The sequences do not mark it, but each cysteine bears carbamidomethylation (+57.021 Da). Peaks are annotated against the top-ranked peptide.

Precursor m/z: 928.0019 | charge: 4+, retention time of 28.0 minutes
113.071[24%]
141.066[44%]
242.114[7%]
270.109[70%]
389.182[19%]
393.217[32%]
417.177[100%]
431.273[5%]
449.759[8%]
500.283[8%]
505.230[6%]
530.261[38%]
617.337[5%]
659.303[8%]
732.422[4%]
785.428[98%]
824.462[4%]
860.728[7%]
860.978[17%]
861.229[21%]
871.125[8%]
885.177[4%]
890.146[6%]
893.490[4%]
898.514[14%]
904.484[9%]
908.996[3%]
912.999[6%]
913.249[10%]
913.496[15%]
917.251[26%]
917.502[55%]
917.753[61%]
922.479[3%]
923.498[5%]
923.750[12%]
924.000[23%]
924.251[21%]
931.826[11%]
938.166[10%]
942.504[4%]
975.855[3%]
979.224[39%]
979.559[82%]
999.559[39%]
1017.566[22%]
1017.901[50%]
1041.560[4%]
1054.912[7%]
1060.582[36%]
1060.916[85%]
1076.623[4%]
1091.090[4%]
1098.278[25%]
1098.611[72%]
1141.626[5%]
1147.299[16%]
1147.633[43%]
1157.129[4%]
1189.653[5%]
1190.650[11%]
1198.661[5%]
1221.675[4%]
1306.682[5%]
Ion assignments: y3 = 431.273, y5 = 617.337, y7 = 785.428, y7++ = 393.217, y8 = 898.514, y8++ = 449.759, y9 = 999.559, y9++ = 500.283, y17++ = 913.496, y20+++ = 732.422, y27+++ = 979.224, y28+++ = 1017.566, y29+++ = 1060.582, y30+++ = 1098.278, y31+++ = 1147.299, y31++++ = 860.728, b1 = 141.066, b2 = 270.109, b3 = 417.177, b4 = 530.261, b5 = 659.303, b16++ = 942.504, b23+++ = 871.125, y16-H2O++ = 860.978, y17-H2O++ = 904.484, a1 = 113.071, a2 = 242.114, a3 = 389.182, parent-H2O++++ = 923.498, parent-NH3++++ = 923.750, int(FLED) = 505.230, parent-NH3++++ 13C = 924.000, parent-NH3++++ 13C2 = 924.251, y27+++ 13C = 979.559, y28+++ 13C = 1017.901, y29+++ 13C = 1060.916, y30+++ 13C = 1098.611, y31+++ 13C = 1147.633
Top hit: [+43.0058]-PEFLEDPSVLTKDKLKSELVANNVTLPAGEQRK
Posterior probability: 90%
Molecular formula: C163H270N44O54 | Calculated mass: 3707.9734 Da | Matched intensity: 80% | Bond coverage: 14 of 32 | Source protein: Lamina-associated polypeptide 2, isoform alpha (TMPO, P42166) | Residues: 2-34 | Species: Homo sapiens | Precursor neutral mass: 3707.978 Da

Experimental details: The sample was taken from Homo sapiens. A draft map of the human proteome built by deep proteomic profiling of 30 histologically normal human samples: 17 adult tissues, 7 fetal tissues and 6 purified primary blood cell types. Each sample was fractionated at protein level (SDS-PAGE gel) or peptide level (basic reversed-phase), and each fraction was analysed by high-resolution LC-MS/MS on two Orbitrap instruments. The sample: clinical group: histologically normal; time: fetal; material: ovary; extract: basic reversed-phase peptide fractionation; method: basic reversed-phase fractionation, LTQ Orbitrap Velos; fraction: 22. Protein cleavage by trypsin. The method of fragmentation was HCD.